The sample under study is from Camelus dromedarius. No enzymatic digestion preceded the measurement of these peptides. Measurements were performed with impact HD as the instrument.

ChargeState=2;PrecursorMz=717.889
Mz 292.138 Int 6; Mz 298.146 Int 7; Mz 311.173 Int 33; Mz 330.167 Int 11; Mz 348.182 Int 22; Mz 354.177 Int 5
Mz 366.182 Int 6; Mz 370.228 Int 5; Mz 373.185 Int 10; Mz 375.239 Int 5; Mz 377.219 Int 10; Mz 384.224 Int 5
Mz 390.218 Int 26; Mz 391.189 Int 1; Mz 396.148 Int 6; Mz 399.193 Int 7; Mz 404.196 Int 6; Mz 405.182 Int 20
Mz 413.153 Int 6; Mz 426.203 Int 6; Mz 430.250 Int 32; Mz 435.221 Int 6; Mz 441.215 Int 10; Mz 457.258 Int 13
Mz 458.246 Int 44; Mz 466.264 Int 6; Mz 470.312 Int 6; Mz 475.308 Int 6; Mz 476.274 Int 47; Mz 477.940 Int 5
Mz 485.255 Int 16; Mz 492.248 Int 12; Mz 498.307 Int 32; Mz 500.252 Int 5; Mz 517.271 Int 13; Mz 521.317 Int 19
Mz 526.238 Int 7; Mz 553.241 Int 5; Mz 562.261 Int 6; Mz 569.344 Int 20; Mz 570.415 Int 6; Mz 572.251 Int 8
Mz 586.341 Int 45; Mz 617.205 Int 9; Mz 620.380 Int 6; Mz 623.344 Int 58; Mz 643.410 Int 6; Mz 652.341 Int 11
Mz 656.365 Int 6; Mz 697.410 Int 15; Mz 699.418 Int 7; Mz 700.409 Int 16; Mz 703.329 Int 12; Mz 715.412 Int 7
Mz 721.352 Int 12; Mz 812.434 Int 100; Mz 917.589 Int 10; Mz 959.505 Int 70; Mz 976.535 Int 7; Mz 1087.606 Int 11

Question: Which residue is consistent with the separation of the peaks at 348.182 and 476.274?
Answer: The distance between the peaks is 128.092, which fits the residue mass of lysine (K), 128.095.

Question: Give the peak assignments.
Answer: 348.182 is y3 +TDL | 476.274 is y4 +K | 623.344 is y5 +F | 498.307 is b4 | 569.344 is b5 +A | 697.410 is b6 +Q | 812.434 is b7 +D | 959.505 is b8 +F | 1087.606 is b9 +K | 652.341 is b11^2+ +TD | 330.167 is y3-18 | 721.352 is y6-17 | 517.271 is y9-17^2+ | 470.312 is a4 | 377.219 is FKT internal | 492.248 is DFKT internal

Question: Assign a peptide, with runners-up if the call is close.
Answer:
* VREIAQDFKTDL (high)

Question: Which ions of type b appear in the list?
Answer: b4, b5, b6, b7, b8, b9 and b11.